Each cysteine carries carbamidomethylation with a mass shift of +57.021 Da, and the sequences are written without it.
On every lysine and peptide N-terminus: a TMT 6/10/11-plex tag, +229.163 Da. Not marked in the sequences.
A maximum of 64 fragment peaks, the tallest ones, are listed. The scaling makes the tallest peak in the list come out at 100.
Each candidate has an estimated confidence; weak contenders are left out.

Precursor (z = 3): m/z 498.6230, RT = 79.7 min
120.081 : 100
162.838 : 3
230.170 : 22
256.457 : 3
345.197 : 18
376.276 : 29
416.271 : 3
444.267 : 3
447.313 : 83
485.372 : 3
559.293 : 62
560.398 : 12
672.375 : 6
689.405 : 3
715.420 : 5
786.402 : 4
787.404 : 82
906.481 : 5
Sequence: DVDLDFLAK
Conf.: confident
Other candidates: none
Chemical formula: C63[13C]8H114N12[15N]2O20 | Calculated monoisotopic mass: 1492.8543 Da | Matched intensity: 94% | Bond coverage: 8 of 8 | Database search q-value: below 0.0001 | Protein match: Transitional endoplasmic reticulum ATPase (vcp, Q7ZU99) | Measured neutral mass: 1492.847 Da | Residues whose order the peaks leave open: none
Ions assigned: 376.276 (y1 +K) | 447.313 (y2 +A) | 560.398 (y3 +L) | 345.197 (b1 +D) | 444.267 (b2 +V) | 559.293 (b3 +D) | 672.375 (b4 +L) | 787.404 (b5 +D) | 416.271 (a2) | 120.081 (F immonium) | 230.170 (tag ion)

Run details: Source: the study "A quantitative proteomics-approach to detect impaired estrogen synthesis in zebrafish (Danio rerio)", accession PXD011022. The sample was prepared from Danio rerio. Digested with trypsin. MS/MS acquired on Q Exactive.